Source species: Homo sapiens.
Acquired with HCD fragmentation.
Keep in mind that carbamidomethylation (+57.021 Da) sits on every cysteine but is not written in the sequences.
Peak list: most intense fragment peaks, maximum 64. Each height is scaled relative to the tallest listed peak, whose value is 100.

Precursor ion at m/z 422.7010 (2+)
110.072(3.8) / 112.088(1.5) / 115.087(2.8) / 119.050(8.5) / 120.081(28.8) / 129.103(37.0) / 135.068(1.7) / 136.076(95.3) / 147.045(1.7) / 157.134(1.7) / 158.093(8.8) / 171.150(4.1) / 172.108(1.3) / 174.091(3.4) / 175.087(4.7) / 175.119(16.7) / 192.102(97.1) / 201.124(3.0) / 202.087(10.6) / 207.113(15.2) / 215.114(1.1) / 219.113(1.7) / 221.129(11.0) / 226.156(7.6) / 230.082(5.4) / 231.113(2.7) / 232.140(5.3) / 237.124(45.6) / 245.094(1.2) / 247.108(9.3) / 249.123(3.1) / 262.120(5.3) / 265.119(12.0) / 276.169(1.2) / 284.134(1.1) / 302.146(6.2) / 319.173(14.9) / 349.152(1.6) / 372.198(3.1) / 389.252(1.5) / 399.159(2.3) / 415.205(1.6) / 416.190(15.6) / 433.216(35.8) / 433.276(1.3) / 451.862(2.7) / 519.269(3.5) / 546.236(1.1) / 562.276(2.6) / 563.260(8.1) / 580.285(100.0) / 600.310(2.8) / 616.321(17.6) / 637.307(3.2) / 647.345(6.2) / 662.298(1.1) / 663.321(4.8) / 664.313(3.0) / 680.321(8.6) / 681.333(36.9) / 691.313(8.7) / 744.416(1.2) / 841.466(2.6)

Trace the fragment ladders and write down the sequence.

A neutral mass of 843.387 Da follows from the precursor at m/z 422.7010 with charge 2+.

y ladder (C-terminus first), start = water + proton (19.018):
y1 175.119: +156.101 = R
y2 232.140: +57.021 = G
y3 319.173: +87.033 = S
y4 433.216: +114.043 = N
y5 580.285: +147.069 = F
y6 681.333: +101.048 = T
How far from the last y ion to MH+? 163.06 = Y

Spectrum assigned to YTFNSGR (calc. 843.388 Da).

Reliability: 99%
Ions assigned:
mz,ion
175.119,y1
232.140,y2
319.173,y3
433.216,y4
580.285,y5
681.333,y6
265.119,b2
158.093,y1-NH3
215.114,y2-NH3
302.146,y3-NH3
415.205,y4-H2O
416.190,y4-NH3
562.276,y5-H2O
563.260,y5-NH3
663.321,y6-H2O
247.108,b2-H2O
237.124,a2
221.129,TF-CO internal
231.113,TF-H2O internal
249.123,TF internal
262.120,FN internal
349.152,FNS internal
112.088,imm R-NH3
120.081,imm F
136.076,imm Y